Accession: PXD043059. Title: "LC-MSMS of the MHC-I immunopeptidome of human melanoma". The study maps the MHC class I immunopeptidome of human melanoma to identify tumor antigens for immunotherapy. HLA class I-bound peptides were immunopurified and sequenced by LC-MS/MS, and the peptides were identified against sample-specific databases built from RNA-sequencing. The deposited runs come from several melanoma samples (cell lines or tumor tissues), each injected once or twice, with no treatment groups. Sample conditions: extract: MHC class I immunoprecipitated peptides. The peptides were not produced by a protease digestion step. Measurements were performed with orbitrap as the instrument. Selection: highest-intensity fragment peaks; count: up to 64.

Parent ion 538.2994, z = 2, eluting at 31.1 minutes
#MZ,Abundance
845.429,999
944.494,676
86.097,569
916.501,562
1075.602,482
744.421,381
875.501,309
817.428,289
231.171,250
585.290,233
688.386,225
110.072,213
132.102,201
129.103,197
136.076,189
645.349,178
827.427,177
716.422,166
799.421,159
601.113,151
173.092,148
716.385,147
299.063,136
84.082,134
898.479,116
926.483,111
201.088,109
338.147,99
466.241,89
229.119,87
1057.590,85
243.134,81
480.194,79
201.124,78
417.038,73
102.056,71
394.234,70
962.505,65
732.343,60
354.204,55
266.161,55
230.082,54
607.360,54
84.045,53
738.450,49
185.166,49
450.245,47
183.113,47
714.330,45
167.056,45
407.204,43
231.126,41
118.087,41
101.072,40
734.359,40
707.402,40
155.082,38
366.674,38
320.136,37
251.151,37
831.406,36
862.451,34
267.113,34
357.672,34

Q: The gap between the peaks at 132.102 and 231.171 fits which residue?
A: Measured gap 99.069 versus residue mass 99.068: a match to valine (V).

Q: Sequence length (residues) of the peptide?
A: It contains 9 residues.

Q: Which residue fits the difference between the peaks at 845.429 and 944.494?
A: The residue matching the gap of 99.065 is valine (V), residue mass 99.068.

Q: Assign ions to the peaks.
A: y1 (132.10), y2 (231.17), y6 (738.45), b2 (201.09), b3 (338.15), b4 (466.24), b6 (716.39), b7 (845.43), b8 (944.49), b3-H2O (320.14), b5-H2O (585.29), b8-H2O (926.48), a2 (173.09), a6 (688.39), a7 (817.43), a8 (916.50), internal EV-CO (201.12), internal EV (229.12), internal IE (243.13), internal HI (251.15), internal HK (266.16), imm(E-H2O) (84.05), imm(K-NH3) (84.08), imm(L/I) (86.10), imm(E) (102.06), imm(H) (110.07)

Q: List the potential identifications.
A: AEHKHIEVI - almost certain

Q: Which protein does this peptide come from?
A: Histone-lysine N-methyltransferase EHMT2 (EHMT2, Q96KQ7), residues 793 to 801.

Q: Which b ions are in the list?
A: b2, b3, b4, b6, b7 and b8.

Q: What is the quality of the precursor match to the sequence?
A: We calculate m/z 538.2984, so the error is +1.9 ppm.